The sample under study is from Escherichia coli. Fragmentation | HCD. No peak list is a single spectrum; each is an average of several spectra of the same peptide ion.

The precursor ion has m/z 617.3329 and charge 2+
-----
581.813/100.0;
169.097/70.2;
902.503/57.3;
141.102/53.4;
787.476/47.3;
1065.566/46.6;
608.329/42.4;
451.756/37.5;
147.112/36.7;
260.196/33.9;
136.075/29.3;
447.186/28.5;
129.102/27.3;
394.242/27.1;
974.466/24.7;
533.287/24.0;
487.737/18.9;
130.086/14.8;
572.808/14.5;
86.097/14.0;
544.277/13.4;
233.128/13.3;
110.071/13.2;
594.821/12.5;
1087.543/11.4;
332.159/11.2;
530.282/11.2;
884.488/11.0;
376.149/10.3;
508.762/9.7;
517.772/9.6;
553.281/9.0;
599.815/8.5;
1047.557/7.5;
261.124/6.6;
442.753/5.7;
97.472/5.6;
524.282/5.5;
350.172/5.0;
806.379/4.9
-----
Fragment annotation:
147.112,y1 +K
260.196,y2 +I
902.503,y7
451.756,y7++
1065.566,y8 +Y
533.287,y8++
581.813,y9++ +P
169.097,b2 +AP
332.159,b3 +Y
974.466,b8
487.737,b8++
1087.543,b9 +I
544.277,b9++
129.102,y1-H2O
130.086,y1-NH3
884.488,y7-H2O
442.753,y7-H2O++
1047.557,y8-H2O
524.282,y8-H2O++
572.808,y9-H2O++
141.102,a2
608.329,p-H2O++
233.128,int PY-CO
261.124,int PY
86.097,L/I immonium
136.075,Y immonium
Suggested sequence: APYNGRK(+58.01)EIK, very high
Modified residues: carboxymethylation on K7
Chemical formula: C54H88N16O17
Calculated mass: 1232.6513 Da
Intensity explained: 78%
Bond coverage: 5 of 9
From protein: Enolase (eno, P0A6P9)